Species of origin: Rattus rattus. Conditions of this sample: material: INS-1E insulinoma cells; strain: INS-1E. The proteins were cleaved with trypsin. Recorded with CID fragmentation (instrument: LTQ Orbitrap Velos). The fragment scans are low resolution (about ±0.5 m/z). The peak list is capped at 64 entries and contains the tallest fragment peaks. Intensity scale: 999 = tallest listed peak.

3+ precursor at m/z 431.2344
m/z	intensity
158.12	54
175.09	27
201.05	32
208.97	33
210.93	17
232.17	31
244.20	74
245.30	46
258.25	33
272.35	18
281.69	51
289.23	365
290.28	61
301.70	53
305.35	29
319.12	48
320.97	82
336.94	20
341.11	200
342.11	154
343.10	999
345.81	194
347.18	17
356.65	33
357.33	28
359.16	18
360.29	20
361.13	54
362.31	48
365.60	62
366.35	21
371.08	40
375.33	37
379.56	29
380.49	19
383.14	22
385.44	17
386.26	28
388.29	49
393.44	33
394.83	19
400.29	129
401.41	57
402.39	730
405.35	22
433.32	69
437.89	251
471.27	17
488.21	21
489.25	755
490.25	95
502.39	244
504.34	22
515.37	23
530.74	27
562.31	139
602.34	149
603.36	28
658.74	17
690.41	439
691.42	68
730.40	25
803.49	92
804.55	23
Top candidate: (itraq8)-GAEQLAEGGR (near certain)
Mods: an iTRAQ 8-plex tag on the N-terminus; Formula: C46[13C]7H90N17[15N]O19; Mass error: -1.6 ppm; Cleavages seen: 8 of 9; Stretches of unproven order: G1-A2
Interpreted peaks:
y5+ 489.25
b5++ 402.39
b4+ 690.41
y3+ 289.23
b6++ 437.89
b7++ 502.39
b4++ 345.81
y6+ 602.34
b3+ 562.31
y4-H2O+ 400.29
y5+ isotope 490.25
b5+ 803.49
b2+ 433.32
b4+ isotope 691.42
y1-NH3+ 158.12
y6++ 301.70
y2+ 232.17
y6+ isotope 603.36
y1+ 175.09
y7+ 730.40
b5+ isotope 804.55
a2+ 405.35